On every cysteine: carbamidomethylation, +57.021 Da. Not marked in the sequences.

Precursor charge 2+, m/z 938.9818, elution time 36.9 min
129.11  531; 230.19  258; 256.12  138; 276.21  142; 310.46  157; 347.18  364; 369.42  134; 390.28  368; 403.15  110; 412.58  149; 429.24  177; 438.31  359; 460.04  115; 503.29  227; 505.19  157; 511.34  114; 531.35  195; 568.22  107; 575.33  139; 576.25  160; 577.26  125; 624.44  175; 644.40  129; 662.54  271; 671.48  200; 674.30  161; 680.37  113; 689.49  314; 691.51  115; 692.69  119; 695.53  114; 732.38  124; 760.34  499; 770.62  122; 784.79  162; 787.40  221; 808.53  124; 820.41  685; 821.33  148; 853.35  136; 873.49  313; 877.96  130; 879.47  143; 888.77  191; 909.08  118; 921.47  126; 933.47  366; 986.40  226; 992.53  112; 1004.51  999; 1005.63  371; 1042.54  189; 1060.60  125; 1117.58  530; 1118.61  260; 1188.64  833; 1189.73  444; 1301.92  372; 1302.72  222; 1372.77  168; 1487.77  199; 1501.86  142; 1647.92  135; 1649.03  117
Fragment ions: 129.11 is y1-H2O | 230.19 is b2 | 390.28 is b3 | 438.31 is y4 | 505.19 is b4 | 575.33 is y5 | 576.25 is b5 | 644.40 is y6-H2O | 671.48 is b6-H2O | 689.49 is b6 | 732.38 is a7 | 760.34 is b7 | 820.41 is y8 | 821.33 is y8 isotope | 873.49 is b8 | 879.47 is y17-H2O^2+ | 888.77 is y17^2+ | 933.47 is y9 | 1004.51 is y10 | 1005.63 is y10 isotope | 1117.58 is y11 | 1118.61 is y11 isotope | 1188.64 is y12 | 1189.73 is y12 isotope | 1301.92 is y13 | 1302.72 is b13 | 1372.77 is y14 | 1487.77 is y15 | 1647.92 is y16 | 1649.03 is y16 isotope
Peptide call: TKCDALAIAIGTSHGAYK (firm)
Theoretical neutral mass: 1875.9513 Da
Precursor mass error: -1.2 ppm
Share of listed intensity explained: 65%
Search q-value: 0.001
Measured neutral mass: 1875.949 Da

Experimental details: Proteolysis: trypsin. Recorded with HCD fragmentation (instrument: Orbitrap Fusion). Fragment masses are of low resolution, good to about 0.5 m/z.